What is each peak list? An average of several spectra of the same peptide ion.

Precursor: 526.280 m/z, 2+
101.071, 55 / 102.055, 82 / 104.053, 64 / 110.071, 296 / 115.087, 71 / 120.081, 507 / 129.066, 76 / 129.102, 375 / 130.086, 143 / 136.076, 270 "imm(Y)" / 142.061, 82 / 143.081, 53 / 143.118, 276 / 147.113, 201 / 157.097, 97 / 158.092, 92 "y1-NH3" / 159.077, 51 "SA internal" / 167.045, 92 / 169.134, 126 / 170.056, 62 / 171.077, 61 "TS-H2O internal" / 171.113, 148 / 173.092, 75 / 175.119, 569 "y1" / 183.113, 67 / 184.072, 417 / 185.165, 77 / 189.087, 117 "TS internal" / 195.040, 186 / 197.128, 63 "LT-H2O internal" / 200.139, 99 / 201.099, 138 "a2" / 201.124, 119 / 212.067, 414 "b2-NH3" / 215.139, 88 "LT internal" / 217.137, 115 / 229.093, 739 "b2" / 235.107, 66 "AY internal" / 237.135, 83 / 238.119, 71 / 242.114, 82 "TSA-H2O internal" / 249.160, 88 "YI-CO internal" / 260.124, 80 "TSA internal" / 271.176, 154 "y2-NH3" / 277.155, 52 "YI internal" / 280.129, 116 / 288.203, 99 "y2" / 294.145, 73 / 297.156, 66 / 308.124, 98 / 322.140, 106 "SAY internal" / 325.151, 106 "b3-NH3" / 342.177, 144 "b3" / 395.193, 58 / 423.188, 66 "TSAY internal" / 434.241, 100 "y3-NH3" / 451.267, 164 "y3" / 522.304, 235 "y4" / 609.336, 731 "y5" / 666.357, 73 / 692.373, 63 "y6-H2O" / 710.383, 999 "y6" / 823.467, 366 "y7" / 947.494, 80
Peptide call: NNLTSAYIR
ID confidence: 99%
Chemical formula: C45H74N14O15
Calculated monoisotopic mass: 1050.5458 Da
From protein: Branched-chain-amino-acid aminotransferase (ilvE, P0AB80)
Protein positions: 90-98
Species: Escherichia coli
Residues the ladder does not order: none

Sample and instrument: The sample analysed here came from Escherichia coli. Fragmentation technique: HCD.